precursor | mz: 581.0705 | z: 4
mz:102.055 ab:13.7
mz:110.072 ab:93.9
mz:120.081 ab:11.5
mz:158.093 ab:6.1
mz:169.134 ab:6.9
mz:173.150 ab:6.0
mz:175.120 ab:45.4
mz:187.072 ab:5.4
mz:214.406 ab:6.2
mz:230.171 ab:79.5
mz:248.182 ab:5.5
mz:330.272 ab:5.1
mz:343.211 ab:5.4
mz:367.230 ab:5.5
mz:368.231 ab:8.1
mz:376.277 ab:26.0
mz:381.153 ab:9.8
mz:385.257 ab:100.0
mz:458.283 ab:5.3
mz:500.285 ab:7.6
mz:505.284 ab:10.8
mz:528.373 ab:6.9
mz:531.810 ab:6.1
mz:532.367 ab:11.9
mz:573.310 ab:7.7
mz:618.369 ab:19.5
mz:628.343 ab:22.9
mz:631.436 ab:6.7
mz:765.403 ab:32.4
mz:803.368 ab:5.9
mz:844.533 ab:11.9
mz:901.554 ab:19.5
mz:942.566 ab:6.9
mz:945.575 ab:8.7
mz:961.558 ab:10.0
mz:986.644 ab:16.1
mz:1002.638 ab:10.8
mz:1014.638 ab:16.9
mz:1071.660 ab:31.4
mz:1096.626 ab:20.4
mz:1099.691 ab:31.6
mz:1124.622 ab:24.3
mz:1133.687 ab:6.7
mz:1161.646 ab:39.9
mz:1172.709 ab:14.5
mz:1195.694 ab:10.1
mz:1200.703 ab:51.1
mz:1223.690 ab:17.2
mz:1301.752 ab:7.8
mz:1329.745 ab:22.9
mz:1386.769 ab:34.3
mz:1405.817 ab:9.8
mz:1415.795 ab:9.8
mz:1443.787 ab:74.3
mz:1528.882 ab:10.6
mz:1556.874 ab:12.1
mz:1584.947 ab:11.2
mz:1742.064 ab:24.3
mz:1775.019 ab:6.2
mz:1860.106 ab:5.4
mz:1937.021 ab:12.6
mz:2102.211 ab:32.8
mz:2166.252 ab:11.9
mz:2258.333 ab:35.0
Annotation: 175.12 [y1] | 385.26 [y3] | 500.29 [y4] | 628.34 [y5] | 765.40 [y6] | 844.53 [b4] | 901.55 [b5] | 1014.64 [b6] | 1071.66 [b7] | 1200.70 [b8] | 1329.75 [b9] | 1386.77 [b10] | 1443.79 [b11] | 1556.87 [b12] | 1937.02 [b15] | 158.09 [y1-17] | 368.23 [y3-17] | 986.64 [a6] | 1172.71 [a8] | 1301.75 [a9] | 1415.80 [a11] | 1528.88 [a12] | 187.07 [int(EG)] | 381.15 [int(HQD)] | 102.06 [imm. E] | 110.07 [imm. H] | 230.17 [cleaved tag]
Best candidate: [TMT6plex]-K[TMT6plex]GAEGLGEEGGLHQDPLR
Est. probability: 0.99
Mods: a TMT 6/10/11-plex tag on the N-terminus and a TMT 6/10/11-plex tag on K1; Elemental formula: C94[13C]8H167N27[15N]2O32; Calculated monoisotopic mass: 2320.2541 Da; Bond coverage: 13 of 17; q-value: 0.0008; From protein: Ubiquitin carboxyl-terminal hydrolase 36 (USP36, Q9P275); Protein's organism: Homo sapiens; Precursor neutral mass: 2320.253 Da; Order not shown by the fragments: K1-E4, P16-L17

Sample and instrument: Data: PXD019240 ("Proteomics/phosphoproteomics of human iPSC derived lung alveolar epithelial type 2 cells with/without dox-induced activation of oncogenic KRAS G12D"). Derived from Homo sapiens. Proteins were subjected to digestion with trypsin. The measurements were made on Q Exactive HF-X. Fragment peaks have been charge-reduced to 1+ wherever their charge could be determined.